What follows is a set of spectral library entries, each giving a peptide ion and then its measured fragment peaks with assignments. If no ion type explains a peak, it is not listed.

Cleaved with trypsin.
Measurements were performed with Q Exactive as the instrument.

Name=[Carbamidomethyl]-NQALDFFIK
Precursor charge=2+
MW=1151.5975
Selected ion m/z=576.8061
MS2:
- MZ=120.081 abundance=864 ann=F immonium
- MZ=129.102 abundance=295 ann=y1-H2O
- MZ=130.086 abundance=448 ann=y1-NH3
- MZ=144.077 abundance=1000 ann=a1
- MZ=147.113 abundance=899 ann=y1
- MZ=172.072 abundance=431 ann=b1
- MZ=260.197 abundance=808 ann=y2
- MZ=263.102 abundance=179 ann=int(DF)
- MZ=272.136 abundance=196 ann=a2
- MZ=283.104 abundance=436 ann=b2-NH3
- MZ=300.131 abundance=672 ann=b2
- MZ=300.156 abundance=325 ann=int(ALD)
- MZ=354.141 abundance=276 ann=b3-NH3
- MZ=371.167 abundance=196 ann=b3
- MZ=376.188 abundance=334 ann=int(LDF)
- MZ=407.266 abundance=595 ann=y3
- MZ=410.172 abundance=455 ann=int(DFF)
- MZ=447.223 abundance=342 ann=int(ALDF)
- MZ=523.257 abundance=245 ann=int(LDFF)
- MZ=554.334 abundance=767 ann=y4
- MZ=669.360 abundance=820 ann=y5
- MZ=782.444 abundance=918 ann=y6
- MZ=853.482 abundance=881 ann=y7
P(correct): 85%

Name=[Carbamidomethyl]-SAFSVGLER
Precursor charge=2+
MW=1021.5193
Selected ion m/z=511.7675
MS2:
- MZ=117.066 abundance=345 ann=a1
- MZ=120.081 abundance=296 ann=F immonium
- MZ=158.092 abundance=47 ann=y1-NH3
- MZ=171.113 abundance=27 ann=int(GL)
- MZ=175.119 abundance=235 ann=y1
- MZ=188.103 abundance=734 ann=a2
- MZ=198.087 abundance=149 ann=b2-H2O
- MZ=207.113 abundance=41 ann=int(FS-CO)
- MZ=216.098 abundance=460 ann=b2
- MZ=235.108 abundance=42 ann=int(FS)
- MZ=287.135 abundance=56 ann=y2-NH3
- MZ=300.156 abundance=25 ann=int(GLE)
- MZ=304.162 abundance=26 ann=y2
- MZ=417.246 abundance=31 ann=y3
- MZ=432.188 abundance=34 ann=b4-H2O
- MZ=457.242 abundance=41 ann=y4-NH3
- MZ=474.267 abundance=299 ann=y4
- MZ=573.335 abundance=179 ann=y5
- MZ=660.367 abundance=538 ann=y6
- MZ=789.420 abundance=52 ann=y7-H2O
- MZ=807.435 abundance=1000 ann=y7
- MZ=878.472 abundance=130 ann=y8
P(correct): 85%

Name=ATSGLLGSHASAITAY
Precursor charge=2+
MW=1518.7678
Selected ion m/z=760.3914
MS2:
- MZ=136.076 abundance=438 ann=Y immonium
- MZ=145.097 abundance=588 ann=a2
- MZ=155.081 abundance=188 ann=b2-H2O
- MZ=173.092 abundance=1000 ann=b2
- MZ=182.081 abundance=958 ann=y1
- MZ=253.118 abundance=521 ann=y2
- MZ=258.145 abundance=182 ann=int(SGL)
- MZ=317.146 abundance=86 ann=b4
- MZ=353.158 abundance=107 ann=int(GSHA)
- MZ=402.235 abundance=156 ann=a5
- MZ=430.230 abundance=181 ann=b5
- MZ=525.305 abundance=133 ann=b6-H2O
- MZ=824.424 abundance=139 ann=b9
- MZ=867.469 abundance=89 ann=a10
- MZ=895.466 abundance=213 ann=b10
- MZ=964.487 abundance=201 ann=b11-H2O
- MZ=982.496 abundance=254 ann=b11
- MZ=1035.521 abundance=421 ann=b12-H2O
- MZ=1053.533 abundance=691 ann=b12
- MZ=1166.617 abundance=264 ann=b13
P(correct): 99%